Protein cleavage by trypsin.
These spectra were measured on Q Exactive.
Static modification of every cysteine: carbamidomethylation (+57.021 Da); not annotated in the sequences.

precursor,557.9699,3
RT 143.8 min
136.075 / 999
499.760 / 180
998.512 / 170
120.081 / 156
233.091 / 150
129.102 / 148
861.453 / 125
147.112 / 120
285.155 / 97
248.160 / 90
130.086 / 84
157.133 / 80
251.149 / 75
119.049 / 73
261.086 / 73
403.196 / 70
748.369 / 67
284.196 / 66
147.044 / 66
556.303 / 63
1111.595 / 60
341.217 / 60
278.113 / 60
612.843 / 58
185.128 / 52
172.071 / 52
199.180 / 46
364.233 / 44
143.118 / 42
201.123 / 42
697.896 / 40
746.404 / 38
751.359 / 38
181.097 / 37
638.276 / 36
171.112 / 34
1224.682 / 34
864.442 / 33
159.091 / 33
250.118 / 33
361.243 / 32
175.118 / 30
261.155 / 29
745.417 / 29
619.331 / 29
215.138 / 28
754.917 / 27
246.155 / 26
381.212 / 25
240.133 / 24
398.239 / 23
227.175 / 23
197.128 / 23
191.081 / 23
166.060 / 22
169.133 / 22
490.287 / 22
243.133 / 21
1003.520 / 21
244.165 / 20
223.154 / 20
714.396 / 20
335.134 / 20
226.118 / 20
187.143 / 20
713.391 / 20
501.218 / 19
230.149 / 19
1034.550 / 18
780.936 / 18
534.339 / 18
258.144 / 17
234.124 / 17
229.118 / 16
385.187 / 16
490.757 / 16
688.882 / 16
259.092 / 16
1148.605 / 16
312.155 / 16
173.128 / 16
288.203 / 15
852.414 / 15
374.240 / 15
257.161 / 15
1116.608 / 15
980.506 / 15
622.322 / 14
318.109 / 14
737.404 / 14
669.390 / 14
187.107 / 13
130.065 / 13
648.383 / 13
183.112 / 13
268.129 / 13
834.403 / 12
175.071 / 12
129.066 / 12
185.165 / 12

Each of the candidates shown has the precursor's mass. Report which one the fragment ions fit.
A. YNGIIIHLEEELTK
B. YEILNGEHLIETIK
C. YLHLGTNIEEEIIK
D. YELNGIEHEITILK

A, namely YNGIIIHLEEELTK. The counts of b and y ions that match are 18 for A, 4 for B, 3 for C and 3 for D.

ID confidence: almost certain, 99%
Peak assignments:
129.102	y1-H2O
130.086	y1-NH3
136.075	imm. Y
143.118	int(GI-CO)
147.112	y1
171.112	int(GI)
172.071	int(NG)
187.143	int(LT-CO)
197.128	int(LT-H2O)
199.180	int(II-CO)
215.138	int(LT)
223.154	int(IH-CO)
227.175	int(II)
230.149	y2-H2O
243.133	int(LE)
248.160	y2
250.118	a2
251.149	int(IH)
259.092	int(EE)
261.086	b2-NH3
278.113	b2
284.196	int(GII)
285.155	int(NGI)
318.109	b3-NH3
335.134	b3
361.243	y3
364.233	int(IIH)
398.239	int(NGII)
490.287	y4
490.757	y8-H2O^2+
499.760	y8^2+
501.218	int(LEEE)
556.303	y9^2+
612.843	y10^2+
619.331	y5
669.390	y11^2+
697.896	y12^2+
746.404	y13-NH3^2+
748.369	y6
754.917	y13^2+
861.453	y7
980.506	y8-H2O
998.512	y8
1111.595	y9
1224.682	y10